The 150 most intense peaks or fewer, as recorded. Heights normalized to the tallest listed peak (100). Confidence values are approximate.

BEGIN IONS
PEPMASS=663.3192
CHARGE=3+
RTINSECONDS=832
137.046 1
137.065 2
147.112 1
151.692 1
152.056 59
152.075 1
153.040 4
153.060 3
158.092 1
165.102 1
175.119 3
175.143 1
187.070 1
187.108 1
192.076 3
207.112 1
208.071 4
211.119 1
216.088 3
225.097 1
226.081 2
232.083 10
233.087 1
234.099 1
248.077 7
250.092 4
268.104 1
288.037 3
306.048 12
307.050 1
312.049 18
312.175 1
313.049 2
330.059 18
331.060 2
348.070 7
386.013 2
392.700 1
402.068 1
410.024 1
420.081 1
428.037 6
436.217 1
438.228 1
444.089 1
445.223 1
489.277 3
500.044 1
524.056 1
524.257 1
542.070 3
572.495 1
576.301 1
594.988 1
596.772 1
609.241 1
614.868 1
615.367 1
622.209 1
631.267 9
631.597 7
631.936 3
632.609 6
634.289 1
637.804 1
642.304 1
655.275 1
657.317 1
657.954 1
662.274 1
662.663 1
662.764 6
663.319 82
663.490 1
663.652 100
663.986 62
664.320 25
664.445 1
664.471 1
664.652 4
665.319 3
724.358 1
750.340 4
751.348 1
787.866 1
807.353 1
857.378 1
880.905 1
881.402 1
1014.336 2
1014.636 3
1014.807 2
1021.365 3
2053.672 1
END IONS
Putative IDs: {"ARGEEAGGEIEREDVASGR": "90%"}
Modifications: none
Molecular formula: C78H130N28O33
Precursor mass error: +0.1 ppm
Explained intensity: 52%
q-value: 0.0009
From protein: GntR-family transcriptional regulator (CCNA_01487, A0A0H3C875)
Location: 4-22
Organism: Caulobacter vibrioides
Measured neutral mass: 1986.936 Da
Identified fragments: 175.119 y1, 489.277 y5, 445.223 y8(2+), 787.866 y15(2+), 880.905 y17(2+), 857.378 b9, 750.340 b14(2+), 158.092 y1-NH3, 436.217 y8-H2O(2+), 211.119 b2-NH3, 657.317 parent-H2O(3+), 663.319 parent(3+), 663.652 parent(3+)+i, 663.986 parent(3+)+2i, 664.320 parent(3+)+3i, 881.402 y17(2+)+i

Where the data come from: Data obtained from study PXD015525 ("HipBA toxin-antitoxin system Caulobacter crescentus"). This one is from Caulobacter vibrioides NA1000. Sample details: strain: NA1000; material: cells; genotype: wild type; time: exponential phase; medium: PYE; extract: SCX fraction, IMAC phosphopeptide enrichment. Peptides were produced with trypsin as the protease. Peptides were fragmented with HCD and the spectra were recorded on Q Exactive.